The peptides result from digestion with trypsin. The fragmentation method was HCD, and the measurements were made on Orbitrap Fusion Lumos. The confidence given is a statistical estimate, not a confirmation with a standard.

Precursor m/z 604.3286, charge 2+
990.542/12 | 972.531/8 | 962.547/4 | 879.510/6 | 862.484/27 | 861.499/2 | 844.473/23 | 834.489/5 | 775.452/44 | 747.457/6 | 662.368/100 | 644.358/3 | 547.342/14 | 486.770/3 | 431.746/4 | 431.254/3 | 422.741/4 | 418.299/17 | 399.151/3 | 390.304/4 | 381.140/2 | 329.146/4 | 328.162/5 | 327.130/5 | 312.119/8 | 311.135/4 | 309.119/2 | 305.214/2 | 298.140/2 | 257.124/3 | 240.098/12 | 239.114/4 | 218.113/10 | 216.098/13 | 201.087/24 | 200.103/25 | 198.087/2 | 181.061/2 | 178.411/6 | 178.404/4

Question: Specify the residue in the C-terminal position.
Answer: Alanine (A).

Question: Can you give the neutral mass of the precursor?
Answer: In daltons, 1206.643, from (m/z − 1.00728) × 2.

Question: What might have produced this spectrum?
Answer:
1. (tmtpro)-IEDLSQQA [very strong, 99%]

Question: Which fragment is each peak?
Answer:
198.087 int. SQ-18
200.103 y2-18
201.087 y2-17
216.098 int. SQ
218.113 y2
257.124 int. QQ
305.214 whole tag
328.162 y3-18
329.146 y3-17
390.304 a1
418.299 b1
547.342 b2
644.358 b3-18
662.368 b3
747.457 a4
775.452 b4
834.489 a5
844.473 b5-18
862.484 b5
962.547 a6
972.531 b6-18
990.542 b6